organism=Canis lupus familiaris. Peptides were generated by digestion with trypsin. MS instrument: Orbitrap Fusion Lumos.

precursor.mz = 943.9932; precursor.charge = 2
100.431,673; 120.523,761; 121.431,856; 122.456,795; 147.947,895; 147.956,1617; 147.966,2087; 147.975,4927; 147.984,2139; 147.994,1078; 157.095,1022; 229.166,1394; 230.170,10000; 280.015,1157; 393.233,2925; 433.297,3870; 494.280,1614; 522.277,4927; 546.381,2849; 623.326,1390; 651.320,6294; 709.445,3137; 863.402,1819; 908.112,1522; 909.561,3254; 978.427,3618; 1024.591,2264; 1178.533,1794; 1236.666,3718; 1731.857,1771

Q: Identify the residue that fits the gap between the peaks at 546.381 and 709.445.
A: The spacing of 163.064 matches tyrosine (Y), whose residue mass is 163.063.

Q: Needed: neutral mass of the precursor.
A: 1885.972 Da, from (m/z − 1.00728) × 2.

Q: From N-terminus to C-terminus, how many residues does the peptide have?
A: 12 residues.

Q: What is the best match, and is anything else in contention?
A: (tmt)-YEEPDDSLYLGK(tmt)
Posterior probability: 99%

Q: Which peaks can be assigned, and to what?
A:
ion	m/z
y2	433.297
y3	546.381
y4	709.445
y6	909.561
y7	1024.591
y9	1236.666
b1	393.233
b2	522.277
b3	651.320
b5	863.402
b6	978.427
b8	1178.533
a2	494.280
a3	623.326
cleaved tag	230.170

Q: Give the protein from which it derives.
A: Caspase recruitment domain family member 6 (CARD6, A0A8C0SKN3), residues 224 to 235 (not unique: other genes encoding it, 2).

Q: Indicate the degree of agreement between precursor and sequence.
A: The expected m/z is 943.9930, making the error +0.2 ppm.

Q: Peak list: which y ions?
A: y2, y3, y4, y6, y7 and y9.

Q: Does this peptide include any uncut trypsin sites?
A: No site was missed.